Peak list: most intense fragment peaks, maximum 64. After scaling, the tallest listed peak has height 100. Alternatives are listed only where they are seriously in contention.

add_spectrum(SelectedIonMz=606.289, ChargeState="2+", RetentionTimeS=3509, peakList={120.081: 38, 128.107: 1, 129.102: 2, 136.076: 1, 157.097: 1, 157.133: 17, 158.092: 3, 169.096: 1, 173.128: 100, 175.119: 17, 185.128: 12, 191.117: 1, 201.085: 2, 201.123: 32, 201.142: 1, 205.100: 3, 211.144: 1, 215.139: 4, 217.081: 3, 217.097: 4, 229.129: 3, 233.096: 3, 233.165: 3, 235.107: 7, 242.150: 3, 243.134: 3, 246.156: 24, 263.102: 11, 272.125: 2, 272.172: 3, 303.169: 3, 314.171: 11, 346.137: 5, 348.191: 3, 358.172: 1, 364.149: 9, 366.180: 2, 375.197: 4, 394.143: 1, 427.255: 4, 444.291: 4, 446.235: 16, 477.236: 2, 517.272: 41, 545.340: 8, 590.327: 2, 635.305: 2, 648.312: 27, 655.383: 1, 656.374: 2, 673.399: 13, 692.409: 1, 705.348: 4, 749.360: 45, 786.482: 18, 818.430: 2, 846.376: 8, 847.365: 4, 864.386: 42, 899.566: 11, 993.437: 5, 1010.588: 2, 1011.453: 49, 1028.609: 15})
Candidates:
  SLFDTMAAEAR | 99%
Mods: none
Formula: C51H82N14O18S
Backbone bonds with an ion: 9 of 10
Organism: Mycobacterium tuberculosis
Neutral mass: 1210.563 Da
Order not shown by the fragments: S1-L2
What each peak is: imm(F) = 120.081, y1-NH3 = 158.092, a2 = 173.128, y1 = 175.119, internal-AE = 201.085, b2 = 201.123, internal-TM-CO = 205.100, internal-DT = 217.081, y2-NH3 = 229.129, internal-TM = 233.096, internal-FD-CO = 235.107, y2 = 246.156, internal-FD = 263.102, internal-AAE = 272.125, internal-FDT-H2O = 346.137, b3 = 348.191, y3-NH3 = 358.172, internal-FDT = 364.149, y7-H2O 2+ = 366.180, y3 = 375.197, y4 = 446.235, internal-LFDT = 477.236, y5 = 517.272, y6 = 648.312, y7 = 749.360, y8-H2O = 846.376, y8-NH3 = 847.365, y8 = 864.386, y9-H2O = 993.437, y9 = 1011.453
Further peaks fit a co-eluting peptide: AIEILQTGVIR [z=2] - b2 = 185.128, b3 = 314.171, b4 = 427.255, y4 = 444.291, y5 = 545.340, y6 = 673.399, y7 = 786.482, y8 = 899.566, y9 = 1028.609

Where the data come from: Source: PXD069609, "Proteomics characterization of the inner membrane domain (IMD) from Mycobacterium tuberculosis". Taxon: Mycobacterium tuberculosis TBR27. The sample: material: inner membrane domain fraction; medium: Middlebrook 7H9 with OADC. Digested with trypsin. Instrument of acquisition: Q Exactive.